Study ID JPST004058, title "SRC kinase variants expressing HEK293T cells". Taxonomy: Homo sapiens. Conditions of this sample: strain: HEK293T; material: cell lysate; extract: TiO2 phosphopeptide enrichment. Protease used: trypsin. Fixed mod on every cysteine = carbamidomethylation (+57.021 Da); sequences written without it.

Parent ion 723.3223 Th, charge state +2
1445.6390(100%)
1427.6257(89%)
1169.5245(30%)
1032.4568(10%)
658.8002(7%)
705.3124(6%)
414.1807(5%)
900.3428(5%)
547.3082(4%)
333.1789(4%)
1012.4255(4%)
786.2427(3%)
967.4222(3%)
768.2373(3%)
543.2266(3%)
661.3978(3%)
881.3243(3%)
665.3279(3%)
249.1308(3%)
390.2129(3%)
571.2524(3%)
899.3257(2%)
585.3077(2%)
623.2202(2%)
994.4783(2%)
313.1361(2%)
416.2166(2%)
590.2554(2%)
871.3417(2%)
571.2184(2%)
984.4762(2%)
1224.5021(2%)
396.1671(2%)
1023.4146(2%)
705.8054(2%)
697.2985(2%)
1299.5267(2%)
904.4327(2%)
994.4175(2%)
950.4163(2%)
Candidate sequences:
1) EFHEY(+79.97)LITEGK (0.99)
PTMs: phosphorylation on Y5
Elemental formula: C63H93N14O23P
Theoretical neutral mass: 1444.6276 Da
Precursor mass error: +1.7 ppm
Intensity explained: 59%
Backbone bonds with an ion: 9 of 10
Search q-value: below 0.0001
From protein: tRNA dimethylallyltransferase (TRIT1, Q9H3H1)
Residues: 287-297
Fragment ions:
333.1789 y3
396.1671 b3-H2O
414.1807 b3
416.2166 y4-H2O
543.2266 b4
547.3082 y5
571.2524 int. Y(+79.97)LIT
623.2202 int. HEY(+79.97)L
658.8002 y10++
768.2373 b5-H2O
786.2427 b5
871.3417 a6
881.3243 b6-H2O
899.3257 b6
994.4175 b7-H2O
1012.4255 b7
1032.4568 y8
1169.5245 y9
1224.5021 b9-H2O
1299.5267 b10
1445.6390 precursor